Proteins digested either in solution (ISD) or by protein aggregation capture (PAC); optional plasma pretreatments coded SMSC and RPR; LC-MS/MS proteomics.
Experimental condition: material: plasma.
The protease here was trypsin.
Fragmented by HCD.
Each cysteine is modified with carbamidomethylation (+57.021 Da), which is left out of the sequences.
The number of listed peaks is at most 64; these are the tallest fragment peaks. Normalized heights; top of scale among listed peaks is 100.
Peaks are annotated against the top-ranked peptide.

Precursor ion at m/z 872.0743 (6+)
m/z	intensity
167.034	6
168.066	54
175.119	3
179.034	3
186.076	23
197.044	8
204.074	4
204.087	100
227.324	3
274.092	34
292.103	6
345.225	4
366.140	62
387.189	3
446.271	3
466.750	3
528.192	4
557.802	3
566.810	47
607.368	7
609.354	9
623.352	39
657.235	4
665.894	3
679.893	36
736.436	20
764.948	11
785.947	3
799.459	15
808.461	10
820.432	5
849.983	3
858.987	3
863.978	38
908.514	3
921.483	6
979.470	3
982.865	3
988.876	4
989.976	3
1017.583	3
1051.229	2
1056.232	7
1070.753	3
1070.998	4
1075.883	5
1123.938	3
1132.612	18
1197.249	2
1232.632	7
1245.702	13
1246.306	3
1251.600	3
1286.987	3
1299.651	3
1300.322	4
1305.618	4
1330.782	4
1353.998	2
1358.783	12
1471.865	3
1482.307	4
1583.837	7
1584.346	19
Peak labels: 175.119 y1 +R | 345.225 y3 +GL | 446.271 y4 +T | 820.432 y7 +CTL | 921.483 y8 +T | 607.368 b5 | 1017.583 b9 | 1132.612 b10 +D | 566.810 b10++ | 1245.702 b11 +L | 623.352 b11++ | 1358.783 b12 +L | 679.893 b12++ | 1471.865 b13 +L | 736.436 b13++ | 764.948 b14++ +G | 808.461 b15++ +S | 557.802 b10-H2O++ | 799.459 b15-H2O++ | 863.978 b16-H2O++ | 1330.782 a12 | 168.066 HexNAc-2H2O oxonium | 186.076 HexNAc-H2O oxonium | 204.087 HexNAc oxonium | 366.140 HexHexNAc oxonium | 528.192 Hex2HexNAc oxonium | 1056.232 Y1+++ | 1482.307 Y0++ | 1583.837 Y1++ | 387.189 int(LGSE) | 1584.346 Y1++ isotope
Assignment: LSLHRPALEDLLLGSEANLTCTLTGLR, glycosylated (about 2264 Da of glycan, composition uncertain)
Confidence in the match: fairly confident
Other possibilities: -
Neutral mass: 5226.402 Da